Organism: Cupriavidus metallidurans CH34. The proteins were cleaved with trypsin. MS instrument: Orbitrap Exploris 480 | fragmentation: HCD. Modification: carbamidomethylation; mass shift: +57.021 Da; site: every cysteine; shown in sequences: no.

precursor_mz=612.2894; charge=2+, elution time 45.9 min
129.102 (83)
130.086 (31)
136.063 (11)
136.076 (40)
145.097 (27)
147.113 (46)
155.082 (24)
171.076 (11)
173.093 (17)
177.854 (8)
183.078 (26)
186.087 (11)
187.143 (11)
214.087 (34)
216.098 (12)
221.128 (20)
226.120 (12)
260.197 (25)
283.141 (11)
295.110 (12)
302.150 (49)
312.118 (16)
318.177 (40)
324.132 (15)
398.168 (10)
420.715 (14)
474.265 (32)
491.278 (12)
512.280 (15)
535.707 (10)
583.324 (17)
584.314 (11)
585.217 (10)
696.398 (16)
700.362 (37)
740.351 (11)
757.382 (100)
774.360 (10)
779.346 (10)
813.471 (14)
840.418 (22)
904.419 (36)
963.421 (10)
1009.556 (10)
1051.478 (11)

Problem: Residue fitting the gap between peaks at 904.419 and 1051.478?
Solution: The gap comes to 147.059. The residue that fits is phenylalanine (F), residue mass 147.068.

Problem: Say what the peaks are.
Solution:
129.102 → y1-H2O
130.086 → y1-NH3
145.097 → a2
147.113 → y1
155.082 → b2-H2O
173.093 → b2
295.110 → internal-FM[Oxidation]
302.150 → b3-H2O
318.177 → y3
474.265 → y5
700.362 → y7
740.351 → y8-NH3
757.382 → y8
840.418 → y9-CH4SO
904.419 → y9
963.421 → b10
1051.478 → y10

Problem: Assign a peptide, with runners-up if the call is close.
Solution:
* ATFM[Oxidation]GPEGVGNK (almost certain)

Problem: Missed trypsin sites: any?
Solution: None present.

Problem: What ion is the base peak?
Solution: The peak at m/z 757.382 is y8: the last 8 residues (GPEGVGNK), charge 1+.

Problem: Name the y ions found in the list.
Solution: y1, y3, y5, y7, y8, y9 and y10.

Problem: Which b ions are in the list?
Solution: b2 and b10.